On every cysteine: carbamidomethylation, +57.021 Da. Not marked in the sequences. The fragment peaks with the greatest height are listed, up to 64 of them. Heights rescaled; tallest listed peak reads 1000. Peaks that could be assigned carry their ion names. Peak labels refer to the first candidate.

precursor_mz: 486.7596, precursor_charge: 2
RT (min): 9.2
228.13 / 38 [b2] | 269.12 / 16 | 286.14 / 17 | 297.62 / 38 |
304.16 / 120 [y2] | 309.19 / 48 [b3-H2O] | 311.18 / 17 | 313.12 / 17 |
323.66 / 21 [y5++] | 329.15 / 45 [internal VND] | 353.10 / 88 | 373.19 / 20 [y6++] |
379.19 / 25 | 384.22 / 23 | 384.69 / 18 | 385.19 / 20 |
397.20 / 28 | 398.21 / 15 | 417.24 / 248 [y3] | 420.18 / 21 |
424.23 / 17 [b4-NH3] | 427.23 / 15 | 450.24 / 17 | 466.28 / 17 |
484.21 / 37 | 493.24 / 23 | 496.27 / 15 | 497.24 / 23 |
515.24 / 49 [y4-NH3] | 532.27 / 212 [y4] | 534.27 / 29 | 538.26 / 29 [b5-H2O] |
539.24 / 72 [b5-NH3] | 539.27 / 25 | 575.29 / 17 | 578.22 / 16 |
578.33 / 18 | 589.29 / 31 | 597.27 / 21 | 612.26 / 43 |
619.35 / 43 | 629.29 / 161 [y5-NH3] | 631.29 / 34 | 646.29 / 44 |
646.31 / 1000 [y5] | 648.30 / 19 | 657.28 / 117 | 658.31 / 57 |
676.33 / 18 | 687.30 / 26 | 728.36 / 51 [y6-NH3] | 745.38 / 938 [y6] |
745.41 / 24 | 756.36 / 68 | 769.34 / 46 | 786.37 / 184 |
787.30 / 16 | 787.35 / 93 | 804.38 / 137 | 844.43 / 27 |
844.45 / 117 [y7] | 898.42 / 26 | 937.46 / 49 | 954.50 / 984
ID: QVVNDIER 99%
Formula: C40H69N13O15; Precursor error: +1.1 ppm; Cleavages seen: 6 of 7; From protein: Regulator of Ty1 transposition protein 103 (RTT103, Q05543); Taxon: Saccharomyces cerevisiae; Residues whose order the peaks leave open: E7-R8

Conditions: The sample is from Saccharomyces cerevisiae. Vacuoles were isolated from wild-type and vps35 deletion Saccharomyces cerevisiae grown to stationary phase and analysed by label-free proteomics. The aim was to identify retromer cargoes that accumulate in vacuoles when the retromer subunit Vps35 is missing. Isolated vacuoles digested with the iST kit; label-free DDA-PASEF on a timsTOF Pro; searched against UniProt yeast with PEAKS Studio X at 1% FDR. Sample conditions: strain: BY4741; material: isolated vacuoles; genotype: vps35 deletion; time: stationary phase. Enzymatic digestion was performed using trypsin. Data were collected on timsTOF Pro.